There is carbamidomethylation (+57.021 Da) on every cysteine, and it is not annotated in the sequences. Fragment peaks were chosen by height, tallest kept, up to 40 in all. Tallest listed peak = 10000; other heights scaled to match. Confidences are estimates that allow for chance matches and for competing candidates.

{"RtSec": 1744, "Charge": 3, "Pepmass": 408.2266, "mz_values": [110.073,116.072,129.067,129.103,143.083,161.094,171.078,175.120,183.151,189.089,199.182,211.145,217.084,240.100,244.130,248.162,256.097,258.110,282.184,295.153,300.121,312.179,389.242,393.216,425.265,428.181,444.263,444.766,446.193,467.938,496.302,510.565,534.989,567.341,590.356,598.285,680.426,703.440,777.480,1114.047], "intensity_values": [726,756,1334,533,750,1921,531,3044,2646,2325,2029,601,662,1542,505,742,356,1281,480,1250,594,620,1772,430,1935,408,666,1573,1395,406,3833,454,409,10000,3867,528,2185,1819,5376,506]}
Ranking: {"TSEQPIAALHR": 0.99}
Modifications: none
Share of listed intensity explained: 76%
Bond coverage: 8 of 10
From protein: Serine--tRNA ligase, cytoplasmic (SARS1, P49591)
Residues: 271-281
Organism: Homo sapiens
Fragment matches: 110.073 (imm H), 143.083 (int AA), 161.094 (a2), 171.078 (b2-H2O), 175.120 (y1), 183.151 (int PI-CO), 189.089 (b2), 211.145 (int PI), 217.084 (int SE), 240.100 (int EQ-H2O), 258.110 (int EQ), 282.184 (int PIA), 295.153 (y2-NH3), 300.121 (b3-H2O), 312.179 (y2), 389.242 (y7++), 425.265 (y3), 428.181 (b4-H2O), 444.766 (y8-NH3++), 446.193 (b4), 496.302 (y4), 567.341 (y5), 680.426 (y6), 777.480 (y7)

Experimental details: The analysed material came from Homo sapiens. The technique used to fragment the peptides was HCD.